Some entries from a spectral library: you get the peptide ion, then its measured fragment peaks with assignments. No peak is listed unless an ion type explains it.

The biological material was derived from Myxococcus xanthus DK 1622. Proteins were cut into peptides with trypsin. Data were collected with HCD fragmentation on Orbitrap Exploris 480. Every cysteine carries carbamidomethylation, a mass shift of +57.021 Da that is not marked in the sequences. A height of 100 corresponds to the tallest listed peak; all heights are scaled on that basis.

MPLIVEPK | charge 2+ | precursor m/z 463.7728
324.227 ; intensité 16 int PLI
342.183 ; intensité 22 b3
355.200 ; intensité 12 y3-H2O
373.206 ; intensité 16 y3
398.253 ; intensité 100 y7++
423.298 ; intensité 8 int PLIV
455.270 ; intensité 23 b4
472.276 ; intensité 27 y4
552.343 ; intensité 19 int PLIVE
585.360 ; intensité 56 y5
698.444 ; intensité 45 y6
795.501 ; intensité 77 y7
Confidence in the match: 0.98